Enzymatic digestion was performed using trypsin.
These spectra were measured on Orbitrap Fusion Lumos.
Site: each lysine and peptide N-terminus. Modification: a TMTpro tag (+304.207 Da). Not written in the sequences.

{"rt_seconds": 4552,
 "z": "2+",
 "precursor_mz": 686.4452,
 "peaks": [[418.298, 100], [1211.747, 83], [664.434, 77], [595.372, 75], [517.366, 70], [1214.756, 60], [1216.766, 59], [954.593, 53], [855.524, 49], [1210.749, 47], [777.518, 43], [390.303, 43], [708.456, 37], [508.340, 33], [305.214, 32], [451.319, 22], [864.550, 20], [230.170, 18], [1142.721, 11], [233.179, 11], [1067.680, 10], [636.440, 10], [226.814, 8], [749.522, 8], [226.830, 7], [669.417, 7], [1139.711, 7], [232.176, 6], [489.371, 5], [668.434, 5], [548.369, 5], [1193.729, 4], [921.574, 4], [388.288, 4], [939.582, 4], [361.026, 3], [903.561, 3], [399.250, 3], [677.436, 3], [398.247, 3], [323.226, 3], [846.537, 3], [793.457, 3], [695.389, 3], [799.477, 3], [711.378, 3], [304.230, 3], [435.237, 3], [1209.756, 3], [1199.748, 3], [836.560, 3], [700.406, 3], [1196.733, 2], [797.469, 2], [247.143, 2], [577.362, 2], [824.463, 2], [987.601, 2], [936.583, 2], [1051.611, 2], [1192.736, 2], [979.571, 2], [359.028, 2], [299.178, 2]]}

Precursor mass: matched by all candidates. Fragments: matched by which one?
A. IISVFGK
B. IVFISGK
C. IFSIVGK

It's B: IVFISGK. How many b and y ions does each candidate match? 6 for A, 12 for B and 6 for C.

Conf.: very high
Ion assignments: 418.298 b1, 664.434 b3, 595.372 y3, 517.366 b2, 954.593 y6, 855.524 y5, 777.518 b4, 390.303 a1, 708.456 y4, 508.340 y2, 305.214 intact tag, 451.319 y1, 864.550 b5, 636.440 a3, 749.522 a4, 489.371 a2, 921.574 b6, 903.561 b6-H2O, 677.436 parent-H2O++, 846.537 b5-H2O, 836.560 a5, 247.143 int(VF), 577.362 y3-H2O, 936.583 y6-H2O